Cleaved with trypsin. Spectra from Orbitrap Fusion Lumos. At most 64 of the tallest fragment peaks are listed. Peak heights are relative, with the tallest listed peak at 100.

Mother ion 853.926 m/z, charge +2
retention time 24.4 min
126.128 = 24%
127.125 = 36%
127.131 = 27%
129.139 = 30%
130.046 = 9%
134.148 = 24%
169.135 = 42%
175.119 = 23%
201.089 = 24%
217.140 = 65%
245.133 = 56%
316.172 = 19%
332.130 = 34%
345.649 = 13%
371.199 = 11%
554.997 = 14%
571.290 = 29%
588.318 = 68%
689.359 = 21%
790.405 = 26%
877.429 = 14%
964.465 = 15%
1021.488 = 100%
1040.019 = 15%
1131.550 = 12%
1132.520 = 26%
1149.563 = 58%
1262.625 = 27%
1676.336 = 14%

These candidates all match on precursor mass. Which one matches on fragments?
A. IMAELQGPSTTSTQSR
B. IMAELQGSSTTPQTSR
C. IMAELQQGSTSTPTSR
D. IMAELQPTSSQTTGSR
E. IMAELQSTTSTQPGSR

Answer: B, IMAELQGSSTTPQTSR.

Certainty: 0.99
What each peak is: 175.119 y1+ | 588.318 y5+ | 689.359 y6+ | 790.405 y7+ | 877.429 y8+ | 964.465 y9+ | 1021.488 y10+ | 1149.563 y11+ | 1262.625 y12+ | 245.133 b2+ | 316.172 b3+ | 571.290 y5-NH3+ | 1131.550 y11-H2O+ | 1132.520 y11-NH3+ | 217.140 a2+ | 201.089 AE internal | 332.130 MAE internal